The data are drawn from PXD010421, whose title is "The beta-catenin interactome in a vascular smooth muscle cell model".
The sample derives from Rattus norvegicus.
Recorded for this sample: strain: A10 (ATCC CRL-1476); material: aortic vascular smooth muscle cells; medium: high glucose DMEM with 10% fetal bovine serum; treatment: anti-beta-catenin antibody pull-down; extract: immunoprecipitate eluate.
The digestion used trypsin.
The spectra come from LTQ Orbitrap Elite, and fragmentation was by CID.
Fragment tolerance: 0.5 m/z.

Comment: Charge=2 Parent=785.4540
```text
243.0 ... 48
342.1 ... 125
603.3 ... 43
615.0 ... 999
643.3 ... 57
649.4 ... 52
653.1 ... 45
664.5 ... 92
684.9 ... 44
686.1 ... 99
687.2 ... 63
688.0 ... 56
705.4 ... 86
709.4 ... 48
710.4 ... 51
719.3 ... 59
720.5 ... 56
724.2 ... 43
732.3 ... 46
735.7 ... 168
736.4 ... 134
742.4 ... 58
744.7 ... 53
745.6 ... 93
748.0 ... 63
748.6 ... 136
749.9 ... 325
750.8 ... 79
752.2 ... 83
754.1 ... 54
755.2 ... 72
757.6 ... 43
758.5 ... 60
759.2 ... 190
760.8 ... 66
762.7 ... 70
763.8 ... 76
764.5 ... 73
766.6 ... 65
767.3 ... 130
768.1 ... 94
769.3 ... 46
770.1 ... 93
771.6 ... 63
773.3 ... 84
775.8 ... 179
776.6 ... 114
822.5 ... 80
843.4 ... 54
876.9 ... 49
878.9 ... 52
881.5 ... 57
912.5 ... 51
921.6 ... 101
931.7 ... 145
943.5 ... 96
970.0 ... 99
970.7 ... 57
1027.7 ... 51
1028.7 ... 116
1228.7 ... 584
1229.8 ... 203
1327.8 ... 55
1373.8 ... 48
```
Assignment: (+57.02)-GQVPPLVTTNFLVK
Posterior probability: 40%
Annotation: b2 243.0, b3 342.1, y5-NH3 603.3, y11 2+ 615.0, b6 649.4, y12 2+ 664.5, b7 748.6, y7 822.5, y8 921.6, y11 1228.7, y11 isotope 1229.8, y12 1327.8